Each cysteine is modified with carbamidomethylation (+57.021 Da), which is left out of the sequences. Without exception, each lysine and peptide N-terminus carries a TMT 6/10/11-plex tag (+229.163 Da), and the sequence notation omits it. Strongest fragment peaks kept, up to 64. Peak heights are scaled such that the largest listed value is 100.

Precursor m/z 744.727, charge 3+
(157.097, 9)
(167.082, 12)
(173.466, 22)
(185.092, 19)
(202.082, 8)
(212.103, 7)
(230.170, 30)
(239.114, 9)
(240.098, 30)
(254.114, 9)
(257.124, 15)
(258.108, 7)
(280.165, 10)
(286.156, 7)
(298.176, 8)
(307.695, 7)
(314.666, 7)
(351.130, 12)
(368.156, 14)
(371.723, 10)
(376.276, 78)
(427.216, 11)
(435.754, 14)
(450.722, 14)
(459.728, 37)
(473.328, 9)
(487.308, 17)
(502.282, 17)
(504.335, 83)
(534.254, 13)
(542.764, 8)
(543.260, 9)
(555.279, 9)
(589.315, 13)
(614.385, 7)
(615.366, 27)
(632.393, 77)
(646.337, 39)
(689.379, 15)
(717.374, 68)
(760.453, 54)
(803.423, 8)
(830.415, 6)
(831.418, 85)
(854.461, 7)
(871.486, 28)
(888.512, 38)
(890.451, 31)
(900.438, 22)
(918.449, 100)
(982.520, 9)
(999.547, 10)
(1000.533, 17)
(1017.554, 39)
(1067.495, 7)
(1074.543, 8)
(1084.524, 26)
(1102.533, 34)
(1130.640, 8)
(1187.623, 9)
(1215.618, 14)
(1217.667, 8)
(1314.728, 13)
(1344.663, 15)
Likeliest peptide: GTNSGANSPSIEQQQQK, 0.99
Mods: only the fixed ones
Calculated mass: 2231.1548 Da
Intensity explained: 82%
Backbone bonds with an ion: 14 of 16
Protein: Uncharacterized protein (CTHT_0057500, G0SCJ9)
Protein's organism: Chaetomium thermophilum
Neutral mass: 2231.159 Da
Order not shown by the fragments: G1-N3
Peak annotations:
157.10 SP-CO internal
167.08 SP-H2O internal
185.09 SP internal
202.08 NS internal
230.17 cleaved tag
240.10 EQ-H2O internal
257.12 QQ internal
258.11 EQ internal
280.17 PSI-H2O internal
298.18 PSI internal
376.28 y1
487.31 y2-NH3
502.28 b3
504.34 y2
555.28 PSIEQ internal
589.32 b4
614.39 y3-H2O
615.37 y3-NH3
632.39 y3
646.34 b5
689.38 a6
717.37 b6
760.45 y4
803.42 a7
831.42 b7
871.49 y5-NH3
888.51 y5
890.45 a8
900.44 b8-H2O
918.45 b8
999.55 y6-H2O
1000.53 y6-NH3
1017.55 y6
1074.54 a10
1084.52 b10-H2O
1102.53 b10
1130.64 y7
1187.62 a11
1215.62 b11
1217.67 y8
1314.73 y9
1344.66 b12

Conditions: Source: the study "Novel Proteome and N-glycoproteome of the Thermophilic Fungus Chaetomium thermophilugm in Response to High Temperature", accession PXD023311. The sample was sourced from Thermochaetoides thermophila. Recorded for this sample: strain: CGMCC 3.17990; material: mycelium; medium: CCM medium; time: 3 days growth; temperature: 30, 50 and 55 °C mixed in one TMT set; fraction: 1. For digestion, trypsin was used. The spectra come from Q Exactive Plus, and fragmentation was by HCD.